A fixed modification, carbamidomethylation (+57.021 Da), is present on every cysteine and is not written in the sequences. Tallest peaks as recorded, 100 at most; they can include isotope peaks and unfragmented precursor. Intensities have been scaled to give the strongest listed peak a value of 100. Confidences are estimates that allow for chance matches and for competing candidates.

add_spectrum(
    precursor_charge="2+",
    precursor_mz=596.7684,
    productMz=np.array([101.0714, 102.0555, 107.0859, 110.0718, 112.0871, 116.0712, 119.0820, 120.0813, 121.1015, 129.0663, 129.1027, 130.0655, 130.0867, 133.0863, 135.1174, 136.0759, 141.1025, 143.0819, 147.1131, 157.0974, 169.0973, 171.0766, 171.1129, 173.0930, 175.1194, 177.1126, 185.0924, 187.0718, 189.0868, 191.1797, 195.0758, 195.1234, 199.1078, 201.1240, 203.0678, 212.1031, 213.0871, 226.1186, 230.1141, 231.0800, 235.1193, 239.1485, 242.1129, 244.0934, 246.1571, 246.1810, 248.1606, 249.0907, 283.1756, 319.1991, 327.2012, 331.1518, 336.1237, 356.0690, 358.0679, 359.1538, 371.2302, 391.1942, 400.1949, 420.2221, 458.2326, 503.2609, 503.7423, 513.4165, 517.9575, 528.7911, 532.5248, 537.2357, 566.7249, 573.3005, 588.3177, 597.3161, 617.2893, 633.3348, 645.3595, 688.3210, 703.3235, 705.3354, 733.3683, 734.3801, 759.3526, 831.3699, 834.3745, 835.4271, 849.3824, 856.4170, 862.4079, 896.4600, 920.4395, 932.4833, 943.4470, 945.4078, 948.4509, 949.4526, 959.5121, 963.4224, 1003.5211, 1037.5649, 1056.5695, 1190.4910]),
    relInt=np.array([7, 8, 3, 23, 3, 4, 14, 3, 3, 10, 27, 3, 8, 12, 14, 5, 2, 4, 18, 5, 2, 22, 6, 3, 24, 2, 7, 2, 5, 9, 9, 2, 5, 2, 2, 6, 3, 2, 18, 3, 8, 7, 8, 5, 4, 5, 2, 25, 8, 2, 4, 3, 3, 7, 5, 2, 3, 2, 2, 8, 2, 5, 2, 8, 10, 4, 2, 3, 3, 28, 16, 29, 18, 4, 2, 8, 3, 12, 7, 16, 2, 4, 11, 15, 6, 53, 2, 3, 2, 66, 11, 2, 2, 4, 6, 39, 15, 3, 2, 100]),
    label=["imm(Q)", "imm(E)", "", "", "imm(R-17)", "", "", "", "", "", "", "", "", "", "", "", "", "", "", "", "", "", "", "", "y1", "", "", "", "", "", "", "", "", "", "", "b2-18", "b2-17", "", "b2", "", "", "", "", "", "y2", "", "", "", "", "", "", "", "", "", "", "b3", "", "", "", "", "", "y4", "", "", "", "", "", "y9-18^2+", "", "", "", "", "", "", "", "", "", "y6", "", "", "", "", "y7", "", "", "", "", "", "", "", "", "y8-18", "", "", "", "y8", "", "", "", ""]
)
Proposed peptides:
- TQEEMAQEAR [80%]

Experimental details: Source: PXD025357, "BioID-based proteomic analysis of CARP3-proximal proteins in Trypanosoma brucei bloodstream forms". Organism of origin: Trypanosoma brucei. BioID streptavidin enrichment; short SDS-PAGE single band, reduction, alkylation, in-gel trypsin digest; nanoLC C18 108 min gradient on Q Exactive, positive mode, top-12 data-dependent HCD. The sample: material: cells; time: bloodstream form. Proteins were proteolysed with trypsin. The data come from Q Exactive. Multiply charged fragments may be listed at their singly charged m/z, since the data were charge-deconvoluted.